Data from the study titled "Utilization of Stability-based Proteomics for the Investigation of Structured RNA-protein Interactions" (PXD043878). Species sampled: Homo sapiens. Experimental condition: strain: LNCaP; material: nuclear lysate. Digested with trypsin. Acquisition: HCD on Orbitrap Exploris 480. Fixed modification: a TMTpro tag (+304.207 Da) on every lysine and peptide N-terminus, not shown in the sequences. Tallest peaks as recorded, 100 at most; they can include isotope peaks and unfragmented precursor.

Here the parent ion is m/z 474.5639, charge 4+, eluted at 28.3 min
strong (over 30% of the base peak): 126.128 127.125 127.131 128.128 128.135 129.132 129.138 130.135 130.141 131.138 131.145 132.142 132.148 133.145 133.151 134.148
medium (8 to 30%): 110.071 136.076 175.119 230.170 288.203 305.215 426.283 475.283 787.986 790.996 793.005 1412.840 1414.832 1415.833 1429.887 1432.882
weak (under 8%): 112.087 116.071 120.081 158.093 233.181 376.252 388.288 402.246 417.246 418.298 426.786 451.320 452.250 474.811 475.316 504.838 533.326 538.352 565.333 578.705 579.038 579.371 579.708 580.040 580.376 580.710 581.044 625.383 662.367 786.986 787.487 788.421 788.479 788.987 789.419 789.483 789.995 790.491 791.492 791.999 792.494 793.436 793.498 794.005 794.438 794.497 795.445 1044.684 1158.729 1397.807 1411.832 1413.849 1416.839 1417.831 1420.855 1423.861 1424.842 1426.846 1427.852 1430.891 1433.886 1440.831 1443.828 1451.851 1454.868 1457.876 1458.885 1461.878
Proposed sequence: KNPLKNLR
Estimated confidence: very strong
Modified residues: only the fixed ones | Formula: C67[13C]21H154N18[15N]6O20 | Monoisotopic mass: 1894.2298 Da | Mass error: -1.7 ppm | Intensity explained: 80% | Protein match: Large ribosomal subunit protein uL4 (RPL4, P36578) | Protein positions: 316-323 | Protein's organism: Homo sapiens | Observed mass: 1894.226 Da | Order not fixed by the main ion series: P3-K5
Peak labels:
m/z 112.087: imm R-17
m/z 126.128: tag reporter
m/z 127.125: tag reporter
m/z 127.131: tag reporter
m/z 128.128: tag reporter
m/z 128.135: tag reporter
m/z 129.132: tag reporter
m/z 129.138: tag reporter
m/z 130.135: tag reporter
m/z 130.141: tag reporter
m/z 131.138: tag reporter
m/z 131.145: tag reporter
m/z 132.142: tag reporter
m/z 132.148: tag reporter
m/z 133.145: tag reporter
m/z 133.151: tag reporter
m/z 134.148: tag reporter
m/z 158.093: y1-17
m/z 175.119: y1
m/z 288.203: y2
m/z 305.215: tag ion
m/z 402.246: y3
m/z 426.283: b2^2
m/z 426.786: b2^2 isotope
m/z 1044.684: y6
m/z 1158.729: y7